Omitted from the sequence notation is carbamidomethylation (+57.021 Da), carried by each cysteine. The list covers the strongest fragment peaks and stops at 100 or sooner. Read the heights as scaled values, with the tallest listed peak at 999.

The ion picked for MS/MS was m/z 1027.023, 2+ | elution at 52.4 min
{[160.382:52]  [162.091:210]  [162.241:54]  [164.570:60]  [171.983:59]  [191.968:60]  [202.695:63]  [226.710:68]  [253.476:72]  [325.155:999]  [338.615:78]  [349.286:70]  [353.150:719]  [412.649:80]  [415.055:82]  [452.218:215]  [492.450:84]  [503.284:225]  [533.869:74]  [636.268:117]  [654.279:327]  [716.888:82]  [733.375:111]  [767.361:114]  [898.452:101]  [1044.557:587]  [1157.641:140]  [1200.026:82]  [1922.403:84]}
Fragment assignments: 162.091: a1; 325.155: a2; 353.150: b2; 452.218: b3; 503.284: y5; 636.268: b5-H2O; 654.279: b5; 733.375: y7; 767.361: b6; 1044.557: y10; 1157.641: y11
Candidate peptides: {"(+26)-YYVSDLEIPLTTEGLADK": "40%"}
Observed mass: 2052.031 Da

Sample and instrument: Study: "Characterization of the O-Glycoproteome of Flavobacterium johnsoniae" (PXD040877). The sample comes from Flavobacterium johnsoniae UW101. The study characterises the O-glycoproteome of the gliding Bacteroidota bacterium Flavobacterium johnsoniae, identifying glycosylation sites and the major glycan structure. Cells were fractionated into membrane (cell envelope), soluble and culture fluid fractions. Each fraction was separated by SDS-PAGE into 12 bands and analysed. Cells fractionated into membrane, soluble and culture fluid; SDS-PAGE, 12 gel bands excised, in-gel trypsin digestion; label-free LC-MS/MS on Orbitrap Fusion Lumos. Conditions of this sample: strain: UW101; extract: SDS-PAGE gel bands, trypsin digest. The proteins had been digested by trypsin. Run on Orbitrap Fusion Lumos.